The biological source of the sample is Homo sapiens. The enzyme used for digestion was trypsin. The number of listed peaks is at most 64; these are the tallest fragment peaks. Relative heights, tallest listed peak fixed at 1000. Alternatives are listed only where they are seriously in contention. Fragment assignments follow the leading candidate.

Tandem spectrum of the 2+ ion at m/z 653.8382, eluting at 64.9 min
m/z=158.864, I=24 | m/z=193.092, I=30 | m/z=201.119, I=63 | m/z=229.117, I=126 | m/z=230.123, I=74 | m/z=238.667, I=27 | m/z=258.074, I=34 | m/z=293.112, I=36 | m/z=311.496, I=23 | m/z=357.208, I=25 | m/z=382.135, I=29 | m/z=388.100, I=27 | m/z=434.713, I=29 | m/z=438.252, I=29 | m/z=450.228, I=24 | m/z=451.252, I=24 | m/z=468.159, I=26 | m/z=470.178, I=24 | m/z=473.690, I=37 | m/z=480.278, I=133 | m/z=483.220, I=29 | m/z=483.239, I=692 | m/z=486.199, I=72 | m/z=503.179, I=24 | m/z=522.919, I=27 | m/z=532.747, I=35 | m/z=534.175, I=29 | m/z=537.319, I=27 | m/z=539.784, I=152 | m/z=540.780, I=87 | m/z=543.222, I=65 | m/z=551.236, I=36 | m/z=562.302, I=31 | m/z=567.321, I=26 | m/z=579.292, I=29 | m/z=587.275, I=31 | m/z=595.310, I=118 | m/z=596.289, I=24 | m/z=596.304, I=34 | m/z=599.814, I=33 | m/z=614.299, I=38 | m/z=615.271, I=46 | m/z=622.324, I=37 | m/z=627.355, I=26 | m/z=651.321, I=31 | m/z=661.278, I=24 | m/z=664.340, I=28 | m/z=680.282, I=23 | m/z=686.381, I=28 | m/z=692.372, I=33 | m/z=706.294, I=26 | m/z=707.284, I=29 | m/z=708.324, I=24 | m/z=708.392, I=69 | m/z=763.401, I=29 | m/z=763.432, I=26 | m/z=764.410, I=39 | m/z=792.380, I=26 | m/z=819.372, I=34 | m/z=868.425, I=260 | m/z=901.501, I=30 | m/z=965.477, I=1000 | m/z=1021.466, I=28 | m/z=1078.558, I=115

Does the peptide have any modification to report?
Yes, list carbamidomethylation on C5.

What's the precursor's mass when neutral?
1305.662 Da, the result of (m/z minus 1.00728) times 2.

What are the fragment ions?
mz,ion
965.477,y8
483.239,y8²⁺
868.425,y7
539.784,y9²⁺
480.278,y4
229.117,b2
595.310,y5
1078.558,y9
486.199,internal PC[+57.0215]LD
708.392,y6
543.222,internal PC[+57.0215]LDG
201.119,a2
434.713,y7²⁺

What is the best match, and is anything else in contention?
* DILPC[+57.0215]LDGYLK, high, 99%